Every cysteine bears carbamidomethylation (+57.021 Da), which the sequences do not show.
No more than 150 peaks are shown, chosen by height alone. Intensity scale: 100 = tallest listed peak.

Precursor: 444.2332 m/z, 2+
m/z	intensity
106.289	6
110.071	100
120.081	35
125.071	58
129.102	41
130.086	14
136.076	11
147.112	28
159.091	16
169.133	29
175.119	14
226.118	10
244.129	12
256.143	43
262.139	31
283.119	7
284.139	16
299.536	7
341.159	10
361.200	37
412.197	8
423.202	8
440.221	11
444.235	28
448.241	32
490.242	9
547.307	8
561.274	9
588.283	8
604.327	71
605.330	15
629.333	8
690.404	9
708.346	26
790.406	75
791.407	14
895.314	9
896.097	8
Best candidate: PWGVSVDK
Estimated probability: 99%
Modified residues: none
Elemental formula: C41H62N10O12
Calculated mass: 886.4549 Da
Error: -3.4 ppm
Source protein: E3 ubiquitin-protein ligase TRIM71 (TRIM71, Q2Q1W2)
Position in protein: 609-616
Measured neutral mass: 886.452 Da
Peaks accounted for:
147.112: y1+ +K
262.139: y2+ +D
448.241: y4+ +SV
547.307: y5+ +V
604.327: y6+ +G
790.406: y7+ +W
284.139: b2+ +PW
341.159: b3+ +G
129.102: y1-H2O+
130.086: y1-NH3+
244.129: y2-H2O+
256.143: a2+
444.235: p++
159.091: immonium W
605.330: y6+ isotope
791.407: y7+ isotope

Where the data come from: The sample analysed here came from Homo sapiens. Recorded for this sample: material: cultured cells; method: SILAC triplex (light, medium, heavy), Q Exactive HCD DDA; mixed cell types: embryonic stem cells, embryonic stem cell-derived MSC, bone marrow-derived MSC; extract: chromatin-bound protein fraction; fraction: 7. Digestion of the proteins employed trypsin. Fragmentation technique: HCD.